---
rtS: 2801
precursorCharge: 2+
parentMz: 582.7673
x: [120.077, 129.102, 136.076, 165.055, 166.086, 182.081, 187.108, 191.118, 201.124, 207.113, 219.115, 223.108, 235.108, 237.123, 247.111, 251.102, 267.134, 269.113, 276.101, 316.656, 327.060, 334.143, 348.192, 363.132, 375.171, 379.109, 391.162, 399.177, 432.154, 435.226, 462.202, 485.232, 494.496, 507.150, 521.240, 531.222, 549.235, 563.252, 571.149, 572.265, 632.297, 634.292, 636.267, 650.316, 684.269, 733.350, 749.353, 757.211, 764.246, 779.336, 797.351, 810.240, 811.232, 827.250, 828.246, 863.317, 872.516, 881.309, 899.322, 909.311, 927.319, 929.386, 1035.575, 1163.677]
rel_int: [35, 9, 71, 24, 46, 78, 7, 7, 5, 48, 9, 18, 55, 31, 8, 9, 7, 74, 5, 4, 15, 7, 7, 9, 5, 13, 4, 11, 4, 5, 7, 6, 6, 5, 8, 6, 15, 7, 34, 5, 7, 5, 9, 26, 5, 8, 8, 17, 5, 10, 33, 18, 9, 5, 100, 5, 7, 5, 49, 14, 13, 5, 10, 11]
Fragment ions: 182.08 [y1] | 269.11 [y2] | 136.08 [imm Y] | 235.11 [b2] | 207.11 [a2] | 797.35 [b7] | 650.32 [b6] | 779.34 [b7-18] | 251.10 [y2-18] | 363.13 [int(SQM(+15.99))] | 733.35 [b7-64] | 348.19 [b3] | 462.20 [int(SQM(+15.99)V)] | 334.14 [int(M(+15.99)VS)] | 435.23 [b4] | 375.17 [int(QM(+15.99)V)]
Suggested sequence: YAISSQM(+15.99)VSY
Confidence: high
Molecular formula: C51H77N11O18S; Bonds covered: 7 of 9; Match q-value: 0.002; Protein's organism: Homo sapiens; Order not shown by the fragments: Y1-A2, S5-Q6

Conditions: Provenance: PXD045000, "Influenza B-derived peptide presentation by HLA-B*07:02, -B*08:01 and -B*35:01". Sampled organism(s): Homo sapiens. Sample conditions: strain: C1R.B*35:01; material: B-lymphoblastoid cells; genotype: transfected with HLA-B*35:01; treatment: uninfected; extract: HLA class I peptides immunopurified with W6/32 antibody; fraction: pool 7. Was there a digestion step? No, the peptides were measured without protease treatment. Spectra from Q Exactive.